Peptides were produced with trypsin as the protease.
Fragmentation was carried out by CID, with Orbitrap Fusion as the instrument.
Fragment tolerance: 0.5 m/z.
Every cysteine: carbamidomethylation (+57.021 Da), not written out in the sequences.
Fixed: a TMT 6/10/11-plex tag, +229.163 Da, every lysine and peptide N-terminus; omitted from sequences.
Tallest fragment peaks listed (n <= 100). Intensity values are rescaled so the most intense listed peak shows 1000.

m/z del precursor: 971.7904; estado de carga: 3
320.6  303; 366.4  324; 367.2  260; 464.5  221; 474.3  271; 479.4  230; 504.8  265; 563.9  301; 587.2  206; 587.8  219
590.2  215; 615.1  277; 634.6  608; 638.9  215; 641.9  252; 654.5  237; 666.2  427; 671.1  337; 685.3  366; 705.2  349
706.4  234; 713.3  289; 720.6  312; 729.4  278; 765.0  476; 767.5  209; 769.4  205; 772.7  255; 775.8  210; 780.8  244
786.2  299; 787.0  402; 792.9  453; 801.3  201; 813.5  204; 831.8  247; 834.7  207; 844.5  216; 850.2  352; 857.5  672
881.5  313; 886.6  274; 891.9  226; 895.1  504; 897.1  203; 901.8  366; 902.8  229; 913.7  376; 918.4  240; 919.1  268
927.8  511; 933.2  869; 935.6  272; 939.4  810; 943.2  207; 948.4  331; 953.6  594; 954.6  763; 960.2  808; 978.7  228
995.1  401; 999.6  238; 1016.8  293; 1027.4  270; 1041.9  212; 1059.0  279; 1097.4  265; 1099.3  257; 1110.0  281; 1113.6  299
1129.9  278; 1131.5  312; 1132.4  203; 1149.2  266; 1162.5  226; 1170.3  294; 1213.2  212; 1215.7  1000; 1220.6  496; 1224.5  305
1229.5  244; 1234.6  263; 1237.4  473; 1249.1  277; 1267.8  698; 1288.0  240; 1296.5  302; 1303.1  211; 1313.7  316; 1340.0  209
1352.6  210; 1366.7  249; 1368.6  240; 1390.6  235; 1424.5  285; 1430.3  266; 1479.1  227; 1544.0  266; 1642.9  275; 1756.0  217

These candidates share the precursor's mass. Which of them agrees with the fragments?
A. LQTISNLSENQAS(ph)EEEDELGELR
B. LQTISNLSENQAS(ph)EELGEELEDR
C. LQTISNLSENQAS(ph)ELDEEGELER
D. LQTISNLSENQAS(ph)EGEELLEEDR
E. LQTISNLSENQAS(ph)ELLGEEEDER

A.

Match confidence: 0.90
Alternatives: LQTISNLS(ph)ENQASEEEDELGELR - 0.05
Matched peaks for the first candidate:
| m/z | ion |
|---|---|
| 474.3 | y4+ |
| 587.2 | y5+ |
| 685.3 | b4+ |
| 720.6 | b11-H2O++ |
| 765.0 | b12++ |
| 792.9 | y13++ |
| 850.2 | y14++ |
| 886.6 | b6+ |
| 939.4 | precursor-H3PO4+++ |
| 960.2 | y8+ |
| 999.6 | b7+ |
| 1041.9 | b16++ |
| 1099.3 | b17++ |
| 1215.7 | b9+ |
| 1220.6 | b19++ |
| 1249.1 | b20++ |
| 1313.7 | b21++ |